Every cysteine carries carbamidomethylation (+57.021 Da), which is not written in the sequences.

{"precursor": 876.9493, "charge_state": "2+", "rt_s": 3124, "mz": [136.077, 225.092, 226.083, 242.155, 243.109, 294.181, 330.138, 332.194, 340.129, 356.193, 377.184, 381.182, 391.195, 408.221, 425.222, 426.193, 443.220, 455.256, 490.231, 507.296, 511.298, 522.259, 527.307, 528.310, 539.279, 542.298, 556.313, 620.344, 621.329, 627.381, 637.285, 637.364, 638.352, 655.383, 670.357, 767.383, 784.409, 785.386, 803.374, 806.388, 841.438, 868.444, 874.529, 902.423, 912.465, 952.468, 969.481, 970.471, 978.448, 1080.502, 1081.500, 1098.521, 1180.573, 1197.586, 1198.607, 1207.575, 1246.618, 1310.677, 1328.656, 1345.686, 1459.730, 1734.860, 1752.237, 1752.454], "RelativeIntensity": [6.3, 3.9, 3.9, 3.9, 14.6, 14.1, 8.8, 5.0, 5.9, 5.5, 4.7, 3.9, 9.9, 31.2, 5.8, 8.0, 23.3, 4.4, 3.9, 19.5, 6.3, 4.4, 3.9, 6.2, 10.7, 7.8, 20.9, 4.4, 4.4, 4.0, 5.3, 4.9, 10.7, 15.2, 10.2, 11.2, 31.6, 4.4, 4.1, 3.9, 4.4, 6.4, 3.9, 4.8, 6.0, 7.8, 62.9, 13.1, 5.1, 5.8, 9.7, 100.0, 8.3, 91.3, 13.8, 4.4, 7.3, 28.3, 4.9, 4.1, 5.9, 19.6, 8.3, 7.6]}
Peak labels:
* 294.181 = y2 +FK
* 408.221 = y3 +N
* 507.296 = y4 +V
* 670.357 = y5 +Y
* 912.465 = y7 +QN
* 1098.521 = y9 +EG
* 1197.586 = y10 +V
* 1310.677 = y11 +L
* 443.220 = b4
* 556.313 = b5 +L
* 655.383 = b6 +V
* 784.409 = b7 +E
* 841.438 = b8 +G
* 969.481 = b9 +Q
* 1246.618 = b11 +NY
* 1345.686 = b12 +V
* 1459.730 = b13 +N
* 391.195 = y3-NH3
* 1080.502 = y9-H2O
* 1081.500 = y9-NH3
* 1180.573 = y10-NH3
* 425.222 = b4-H2O
* 426.193 = b4-NH3
* 539.279 = b5-NH3
* 637.364 = b6-H2O
* 638.352 = b6-NH3
* 767.383 = b7-NH3
* 952.468 = b9-NH3
* 1328.656 = b12-NH3
* 627.381 = a6
* 868.444 = p-NH3++
* 243.109 = int. NQ
* 356.193 = int. NQL
* 377.184 = int. NYV
* 136.077 = Y immonium
Peptide: LSNQLVEGQNYVNFK (prob. 0.99)
Modifications: none | Elemental formula: C78H121N21O25 | Precursor error: -0.1 ppm | Bonds covered: 10 of 14 | Precursor neutral mass: 1751.884 Da | Residues whose order the peaks leave open: L1-Q4, F14-K15

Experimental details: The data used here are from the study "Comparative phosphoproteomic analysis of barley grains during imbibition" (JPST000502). Enzyme: trypsin. For these measurements the instrument was TripleTOF 5600.